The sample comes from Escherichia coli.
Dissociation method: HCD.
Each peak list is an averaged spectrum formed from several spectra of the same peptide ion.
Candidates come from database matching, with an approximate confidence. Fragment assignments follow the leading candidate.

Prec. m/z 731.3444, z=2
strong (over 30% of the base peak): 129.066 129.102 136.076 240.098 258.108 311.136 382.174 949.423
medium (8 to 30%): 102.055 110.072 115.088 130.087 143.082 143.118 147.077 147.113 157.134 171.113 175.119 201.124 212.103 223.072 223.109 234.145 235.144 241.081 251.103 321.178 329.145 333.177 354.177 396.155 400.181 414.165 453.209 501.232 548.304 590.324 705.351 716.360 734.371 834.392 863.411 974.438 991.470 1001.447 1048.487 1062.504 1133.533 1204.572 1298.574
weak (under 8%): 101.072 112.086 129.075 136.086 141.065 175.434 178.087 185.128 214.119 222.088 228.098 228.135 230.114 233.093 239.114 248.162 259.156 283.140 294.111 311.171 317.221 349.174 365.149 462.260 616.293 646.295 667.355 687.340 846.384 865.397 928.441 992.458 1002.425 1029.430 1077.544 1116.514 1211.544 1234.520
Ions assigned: y1 (147.113) | y2 (234.145) | y3 (321.178) | y5 (548.304) | y7 (734.371) | y8 (863.411) | y9 (991.470) | y10 (1062.504) | y11 (1133.533) | y12 (1204.572) | b2 (258.108) | b3 (329.145) | b4 (400.181) | y1-H2O (129.102) | y1-NH3 (130.087) | y7-H2O (716.360) | y8-NH3 (846.384) | y9-NH3 (974.438) | y11-NH3 (1116.514) | b2-H2O (240.098) | b2-NH3 (241.081) | b3-H2O (311.136) | b4-H2O (382.174) | b5-H2O (453.209) | a1 (102.055) | a2 (230.114) | internal AA-CO (115.088) | internal AA (143.082) | internal LS (201.124) | internal AAA (214.119) | internal NL (228.135) | imm Q (101.072) | y9 isotope (992.458)
Peptide call: EQAAAQES(fo)ANLSSK (moderate, 70%); EQAAAQESANLS(fo)SK (very low, 25%)
Positional isomers that this scan does not fully resolve.
Protein: Alanine--tRNA ligase (alaS, P00957)
Protein positions: 751-764
Taxon: Escherichia coli